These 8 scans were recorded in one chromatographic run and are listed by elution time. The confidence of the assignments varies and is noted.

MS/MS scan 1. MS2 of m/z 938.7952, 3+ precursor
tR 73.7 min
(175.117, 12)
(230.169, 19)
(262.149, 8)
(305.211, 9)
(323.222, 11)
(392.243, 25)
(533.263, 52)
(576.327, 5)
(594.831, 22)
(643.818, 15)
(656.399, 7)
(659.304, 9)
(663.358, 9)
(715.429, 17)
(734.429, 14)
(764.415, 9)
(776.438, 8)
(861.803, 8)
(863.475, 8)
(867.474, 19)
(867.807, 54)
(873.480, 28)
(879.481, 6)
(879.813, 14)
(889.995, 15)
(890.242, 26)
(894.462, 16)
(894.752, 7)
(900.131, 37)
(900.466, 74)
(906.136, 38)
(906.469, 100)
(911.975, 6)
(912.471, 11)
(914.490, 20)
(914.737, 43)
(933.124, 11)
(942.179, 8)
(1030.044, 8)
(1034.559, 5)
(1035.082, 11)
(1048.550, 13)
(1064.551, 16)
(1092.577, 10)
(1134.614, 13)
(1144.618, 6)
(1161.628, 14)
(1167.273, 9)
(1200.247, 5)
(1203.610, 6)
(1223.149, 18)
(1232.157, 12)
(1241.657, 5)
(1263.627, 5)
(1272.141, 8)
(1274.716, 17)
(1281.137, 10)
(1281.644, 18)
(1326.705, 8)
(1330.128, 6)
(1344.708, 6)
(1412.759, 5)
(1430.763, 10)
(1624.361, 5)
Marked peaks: 906.469 prec-H3PO4(3+) isotope, 533.263 y5, 906.136 prec-H3PO4(3+), 392.243 b1, 594.831 y9-H3PO4(2+), 1274.716 b10, 643.818 y9(2+), 1161.628 b9, 1048.550 b8, 175.117 y1, 933.124 prec-NH3(3+), 1092.577 b16-H3PO4(2+), 1430.763 b12-H3PO4, 663.358 b4, 659.304 y7-H3PO4, 305.211 tag ion, 863.475 b6, 262.149 y2, 776.438 b5, 576.327 b3
Candidate: [TMTpro]-SPSSLSANIISS[Phospho]PK[TMTpro]GS[Phospho]PSSSR
Probability: 0.90
Lower-ranked matches: [TMTpro]-SPSSLSANIIS[Phospho]SPK[TMTpro]GS[Phospho]PSSSR (0.05)
These differ only in where the modification sits.
Mass error: -7.8 ppm
Share of listed intensity explained: 38%
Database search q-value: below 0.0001

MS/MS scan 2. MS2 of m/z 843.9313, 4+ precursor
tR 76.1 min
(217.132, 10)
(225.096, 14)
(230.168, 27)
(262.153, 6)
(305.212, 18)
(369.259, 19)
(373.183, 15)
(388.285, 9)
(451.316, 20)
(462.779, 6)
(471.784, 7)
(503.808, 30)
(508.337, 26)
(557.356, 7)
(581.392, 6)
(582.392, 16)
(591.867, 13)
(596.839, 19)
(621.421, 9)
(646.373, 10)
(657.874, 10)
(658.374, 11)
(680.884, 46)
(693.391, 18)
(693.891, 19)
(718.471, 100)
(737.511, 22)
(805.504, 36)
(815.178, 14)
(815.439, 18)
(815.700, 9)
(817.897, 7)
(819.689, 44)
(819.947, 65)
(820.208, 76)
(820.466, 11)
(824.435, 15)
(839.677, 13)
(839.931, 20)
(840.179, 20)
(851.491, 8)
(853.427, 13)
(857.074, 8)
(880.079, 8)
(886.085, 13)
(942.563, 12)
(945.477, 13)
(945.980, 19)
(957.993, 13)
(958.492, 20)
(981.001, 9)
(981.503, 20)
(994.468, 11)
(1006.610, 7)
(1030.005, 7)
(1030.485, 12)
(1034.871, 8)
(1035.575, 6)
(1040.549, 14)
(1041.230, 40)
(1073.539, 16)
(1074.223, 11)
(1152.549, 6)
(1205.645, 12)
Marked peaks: 718.471 y4, 680.884 b8-H3PO4(2+), 805.504 y5, 503.808 b4(2+), 508.337 y2, 737.511 b1, 981.503 b14-H3PO4(2+) isotope, 958.492 y15(2+) isotope, 839.931 prec-NH3(4+) isotope, 451.316 y1, 840.179 prec-NH3(4+) 2nd isotope, 945.980 b13-H3PO4(2+) isotope, 596.839 b6(2+), 693.891 y10(2+) isotope, 369.259 b1(2+), 305.212 tag ion, 693.391 y10(2+), 373.183 internal PFQ, 225.096 internal HS, 957.993 y15(2+), 839.677 prec-NH3(4+), 945.477 b13-H3PO4(2+), 942.563 y6, 994.468 b13(2+), 658.374 y9(2+) isotope, 646.373 b7(2+), 657.874 y9(2+), 981.001 b14-H3PO4(2+), 621.421 y3, 1006.610 b4, 471.784 y6(2+), 462.779 y6-H2O(2+)
Candidate: [TMTpro]-K[TMTpro]PGDGEVS[Phospho]PSTEDAPFQHSPLGK[TMTpro]
Probability: 0.99
Mass error: -7.7 ppm
Share of listed intensity explained: 54%

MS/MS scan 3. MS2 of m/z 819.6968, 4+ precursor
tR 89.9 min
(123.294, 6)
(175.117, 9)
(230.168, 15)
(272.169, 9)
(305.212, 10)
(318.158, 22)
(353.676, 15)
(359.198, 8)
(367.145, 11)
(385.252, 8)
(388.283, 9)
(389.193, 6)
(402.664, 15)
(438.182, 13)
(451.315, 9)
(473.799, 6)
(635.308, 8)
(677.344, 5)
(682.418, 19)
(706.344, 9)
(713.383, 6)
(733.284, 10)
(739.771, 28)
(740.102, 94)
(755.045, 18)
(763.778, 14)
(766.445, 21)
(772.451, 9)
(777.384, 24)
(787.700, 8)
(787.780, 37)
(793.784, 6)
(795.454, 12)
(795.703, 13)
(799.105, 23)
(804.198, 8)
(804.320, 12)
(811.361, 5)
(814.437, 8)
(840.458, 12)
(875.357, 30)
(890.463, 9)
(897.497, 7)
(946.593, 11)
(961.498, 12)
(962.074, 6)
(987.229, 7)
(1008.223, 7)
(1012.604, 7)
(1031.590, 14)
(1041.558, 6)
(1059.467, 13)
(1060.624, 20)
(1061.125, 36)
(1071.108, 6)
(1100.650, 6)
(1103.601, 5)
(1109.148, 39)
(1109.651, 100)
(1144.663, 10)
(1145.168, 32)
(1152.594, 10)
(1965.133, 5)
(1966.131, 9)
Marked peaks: 1109.651 y14(2+) isotope, 1109.148 y14(2+), 1061.125 y13(2+) isotope, 875.357 b6, 739.771 y14(3+), 777.384 b6-H3PO4, 1060.624 y13(2+), 1059.467 b8, 804.320 b5, 961.498 b8-H3PO4, 946.593 y5, 305.212 tag ion, 733.284 b4, 1144.663 y15(2+), 272.169 y2, 706.344 b5-H3PO4, 175.117 y1, 890.463 b7-H3PO4, 385.252 y3, 635.308 b4-H3PO4, 473.799 y5(2+), 811.361 b6-CH4SO
Candidate: [TMTpro]-S[Phospho]M[Oxidation]GGAAIAPPTSLVEK[TMTpro]DK[TMTpro]ELPR
Probability: 0.90
Mass error: -7.2 ppm
Share of listed intensity explained: 42%
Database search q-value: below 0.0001

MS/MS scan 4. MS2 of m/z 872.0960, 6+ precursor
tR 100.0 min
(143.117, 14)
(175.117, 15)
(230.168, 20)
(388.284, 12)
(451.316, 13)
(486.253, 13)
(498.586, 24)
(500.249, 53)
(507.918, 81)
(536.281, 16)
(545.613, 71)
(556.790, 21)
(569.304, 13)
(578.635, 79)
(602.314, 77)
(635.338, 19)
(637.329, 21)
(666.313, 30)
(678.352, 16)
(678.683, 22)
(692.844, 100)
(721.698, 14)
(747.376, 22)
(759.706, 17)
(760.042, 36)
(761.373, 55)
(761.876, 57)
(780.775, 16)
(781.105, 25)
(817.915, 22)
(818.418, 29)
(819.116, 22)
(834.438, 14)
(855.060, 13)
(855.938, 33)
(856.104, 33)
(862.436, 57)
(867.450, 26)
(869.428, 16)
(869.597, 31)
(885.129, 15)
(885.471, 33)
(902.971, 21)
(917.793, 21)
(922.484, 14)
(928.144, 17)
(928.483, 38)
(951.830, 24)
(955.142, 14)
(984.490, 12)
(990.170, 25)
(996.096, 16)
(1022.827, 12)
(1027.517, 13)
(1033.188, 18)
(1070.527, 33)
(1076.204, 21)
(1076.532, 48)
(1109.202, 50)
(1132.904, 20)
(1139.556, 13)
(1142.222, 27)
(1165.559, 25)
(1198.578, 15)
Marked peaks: 692.844 b11(2+), 507.918 b12(3+), 578.635 b14(3+), 602.314 b15(3+), 545.613 b13(3+), 862.436 b6, 761.876 b12(2+) isotope, 761.373 b12(2+), 500.249 b7(2+), 760.042 b19(3+) isotope, 666.313 b4, 818.418 b13(2+) isotope, 867.450 b14(2+), 1165.559 y25(3+), 781.105 y15(3+) isotope, 678.683 b17(3+) isotope, 817.915 b13(2+), 819.116 y16(3+), 917.793 y18(3+), 556.790 b8(2+), 902.971 b15(2+), 635.338 b16(3+), 759.706 b19(3+), 678.352 b17(3+), 780.775 y15(3+), 1198.578 y26(3+), 175.117 y1, 834.438 a6, 855.060 y10(2+), 984.490 y20(3+), 1022.827 y21(3+)
Candidate: [TMTpro]-C[Carbamidomethyl]GSGPVHISGQHLVAVEEDAES[Phospho]EDEEEEDVK[TMTpro]LLSISGK[TMTpro]R
Probability: 0.45
Lower-ranked matches: [TMTpro]-C[Carbamidomethyl]GSGPVHISGQHLVAVEEDAESEDEEEEDVK[TMTpro]LLSIS[Phospho]GK[TMTpro]R (0.30); [TMTpro]-C[Carbamidomethyl]GSGPVHISGQHLVAVEEDAESEDEEEEDVK[TMTpro]LLS[Phospho]ISGK[TMTpro]R (0.15)
These differ only in where the modification sits.

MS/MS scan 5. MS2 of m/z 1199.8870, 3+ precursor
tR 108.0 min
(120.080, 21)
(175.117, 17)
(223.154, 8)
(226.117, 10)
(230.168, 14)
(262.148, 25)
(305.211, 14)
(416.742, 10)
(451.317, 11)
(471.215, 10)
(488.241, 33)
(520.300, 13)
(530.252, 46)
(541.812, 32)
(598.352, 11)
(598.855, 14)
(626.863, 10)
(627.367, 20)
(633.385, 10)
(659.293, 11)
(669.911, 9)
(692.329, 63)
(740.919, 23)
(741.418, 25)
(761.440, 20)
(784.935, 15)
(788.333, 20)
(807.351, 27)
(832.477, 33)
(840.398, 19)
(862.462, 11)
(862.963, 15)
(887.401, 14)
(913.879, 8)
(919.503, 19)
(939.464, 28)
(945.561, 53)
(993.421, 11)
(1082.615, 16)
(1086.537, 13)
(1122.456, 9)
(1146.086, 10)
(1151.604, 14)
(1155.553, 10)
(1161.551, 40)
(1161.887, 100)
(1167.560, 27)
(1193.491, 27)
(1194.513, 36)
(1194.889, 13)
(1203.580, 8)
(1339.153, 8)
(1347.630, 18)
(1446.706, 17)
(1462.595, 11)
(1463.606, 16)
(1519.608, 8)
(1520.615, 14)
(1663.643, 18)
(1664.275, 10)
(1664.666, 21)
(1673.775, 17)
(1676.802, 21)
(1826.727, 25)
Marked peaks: 692.329 y6, 945.561 b6, 832.477 b5, 488.241 y4, 541.812 b7(2+), 1193.491 y11, 807.351 y7, 262.148 y2, 741.418 b11(2+) isotope, 740.919 b11(2+), 120.080 imm. F, 761.440 b4, 175.117 y1, 1463.606 y14 isotope, 1082.615 b7, 862.963 b14-H3PO4(2+) isotope, 598.855 b8(2+) isotope, 305.211 tag ion, 1520.615 y15 isotope, 520.300 b2, 862.462 b14-H3PO4(2+), 598.352 b8(2+), 1462.595 y14, 993.421 y9, 471.215 y4-NH3, 633.385 b3, 626.863 b9(2+), 1122.456 y10, 1519.608 y15
Candidate: [TMTpro]-SQLQALHIGLDS[Phospho]SSIGSGPGDAEADDGFPESR
Probability: 0.35
Lower-ranked matches: [TMTpro]-SQLQALHIGLDSSS[Phospho]IGSGPGDAEADDGFPESR (0.35); [TMTpro]-SQLQALHIGLDSS[Phospho]SIGSGPGDAEADDGFPESR (0.30)
These differ only in where the modification sits.

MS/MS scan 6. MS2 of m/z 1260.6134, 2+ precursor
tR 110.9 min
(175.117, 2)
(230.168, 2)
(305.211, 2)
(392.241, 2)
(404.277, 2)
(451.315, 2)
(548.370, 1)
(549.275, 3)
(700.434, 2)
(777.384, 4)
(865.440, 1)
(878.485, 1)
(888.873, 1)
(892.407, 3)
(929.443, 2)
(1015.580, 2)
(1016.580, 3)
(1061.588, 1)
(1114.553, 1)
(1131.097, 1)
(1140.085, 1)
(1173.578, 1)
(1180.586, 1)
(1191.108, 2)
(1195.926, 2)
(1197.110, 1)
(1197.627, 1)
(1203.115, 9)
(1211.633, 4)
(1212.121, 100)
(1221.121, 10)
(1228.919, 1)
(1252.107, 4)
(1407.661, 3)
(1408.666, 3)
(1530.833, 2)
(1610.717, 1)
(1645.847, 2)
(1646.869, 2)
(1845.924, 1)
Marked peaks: 777.384 y7, 549.275 y5, 892.407 y8, 1408.666 y13 isotope, 1407.661 y13, 175.117 y1, 700.434 b4-H3PO4, 1015.580 b7-H3PO4, 404.277 b1, 1645.847 b13-H3PO4, 305.211 tag ion, 1530.833 b12-H3PO4
Candidate: [TMTpro]-VRAS[Phospho]LSDLSSLDDVEGMSVR
Probability: 0.60
Lower-ranked matches: [TMTpro]-VRASLS[Phospho]DLSSLDDVEGMSVR (0.30)
These differ only in where the modification sits.

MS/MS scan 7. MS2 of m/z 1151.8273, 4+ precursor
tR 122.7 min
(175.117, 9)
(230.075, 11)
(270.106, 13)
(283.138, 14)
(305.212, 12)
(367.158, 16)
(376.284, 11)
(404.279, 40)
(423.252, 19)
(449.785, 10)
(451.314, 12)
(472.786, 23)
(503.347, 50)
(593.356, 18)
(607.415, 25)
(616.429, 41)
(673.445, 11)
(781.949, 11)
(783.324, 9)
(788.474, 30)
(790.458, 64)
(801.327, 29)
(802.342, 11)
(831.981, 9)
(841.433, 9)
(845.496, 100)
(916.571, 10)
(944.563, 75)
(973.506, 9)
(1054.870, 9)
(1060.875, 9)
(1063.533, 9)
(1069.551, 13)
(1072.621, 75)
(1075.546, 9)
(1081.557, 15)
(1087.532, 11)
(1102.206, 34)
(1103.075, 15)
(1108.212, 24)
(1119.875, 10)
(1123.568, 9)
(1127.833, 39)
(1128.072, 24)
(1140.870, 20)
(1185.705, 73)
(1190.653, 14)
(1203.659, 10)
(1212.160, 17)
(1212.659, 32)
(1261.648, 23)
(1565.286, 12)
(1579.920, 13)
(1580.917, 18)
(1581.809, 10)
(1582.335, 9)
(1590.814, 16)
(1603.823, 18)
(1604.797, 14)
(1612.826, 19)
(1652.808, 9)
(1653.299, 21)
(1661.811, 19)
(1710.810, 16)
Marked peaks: 845.496 b6, 944.563 b7, 1072.621 b8, 1185.705 b9, 790.458 y11(2+), 503.347 b2, 616.429 b3, 404.279 b1, 1212.659 y20-H3PO4(2+) isotope, 788.474 b5, 607.415 y2, 1580.917 y11 isotope, 1212.160 y20-H3PO4(2+), 367.158 internal PPGD, 270.106 internal PGD, 1579.920 y11, 451.314 y1, 305.212 tag ion, 673.445 b4, 230.075 internal GDG, 376.284 a1, 781.949 y11-NH3(2+), 916.571 a7, 831.981 y12-H3PO4(2+)
Candidate: [TMTpro]-VVLGDGVQLPPGDYSTT[Phospho]PGGTLFSTT[Phospho]PGGTRIIYDRK[TMTpro]
Probability: 0.40
Lower-ranked matches: [TMTpro]-VVLGDGVQLPPGDYS[Phospho]TTPGGTLFSTT[Phospho]PGGTRIIYDRK[TMTpro] (0.20); [TMTpro]-VVLGDGVQLPPGDY[Phospho]STTPGGTLFSTT[Phospho]PGGTRIIYDRK[TMTpro] (0.05); [TMTpro]-VVLGDGVQLPPGDYST[Phospho]TPGGTLFSTT[Phospho]PGGTRIIYDRK[TMTpro] (0.05)
These differ only in where the modification sits.

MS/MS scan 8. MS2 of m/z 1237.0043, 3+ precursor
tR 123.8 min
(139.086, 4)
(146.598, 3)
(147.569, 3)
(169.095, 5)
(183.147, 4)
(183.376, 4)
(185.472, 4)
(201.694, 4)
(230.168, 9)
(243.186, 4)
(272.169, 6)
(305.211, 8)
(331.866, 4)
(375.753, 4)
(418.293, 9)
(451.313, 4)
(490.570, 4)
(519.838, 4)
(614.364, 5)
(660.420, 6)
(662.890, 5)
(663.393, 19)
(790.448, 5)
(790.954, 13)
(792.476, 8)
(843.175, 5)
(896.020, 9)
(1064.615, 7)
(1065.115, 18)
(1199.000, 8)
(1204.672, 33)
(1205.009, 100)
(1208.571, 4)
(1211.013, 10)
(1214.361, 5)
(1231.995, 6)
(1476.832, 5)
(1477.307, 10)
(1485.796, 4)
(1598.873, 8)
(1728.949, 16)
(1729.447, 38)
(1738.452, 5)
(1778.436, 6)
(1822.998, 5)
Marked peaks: 418.293 b1, 305.211 tag ion, 792.476 y7, 1064.615 y20(2+), 660.420 b3, 272.169 y2, 790.448 y15(2+), 662.890 y12(2+), 614.364 y11(2+)
Candidate: [TMTpro]-ILEGPQQSLSGS[Phospho]PLQPIPASPPPQIPPGLRPR
Probability: 0.60
Lower-ranked matches: [TMTpro]-ILEGPQQS[Phospho]LSGSPLQPIPASPPPQIPPGLRPR (0.15); [TMTpro]-ILEGPQQSLS[Phospho]GSPLQPIPASPPPQIPPGLRPR (0.10)
These differ only in where the modification sits.

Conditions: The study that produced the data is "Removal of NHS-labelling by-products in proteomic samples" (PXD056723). Organisms in this study: Homo sapiens and Bos taurus. Tryptic digests labelled with TMTpro, quenched/treated with Tris, hydroxylamine or methylamine (or methanol, ammonium hydroxide for protein mix, 3 h); channels pooled and phosphopeptides enriched with magnetic Zr IMAC beads; LC-MS/MS on Orbitrap Ascend. Sample details: strain: Expi293; material: cell line tryptic peptides; treatment: pooled quench conditions; extract: phosphopeptide enriched (Zr IMAC); pooled channels: Tris, hydroxylamine, methylamine quench. Cleaved with trypsin. Instrument used: Orbitrap Ascend. Fragmentation used: HCD.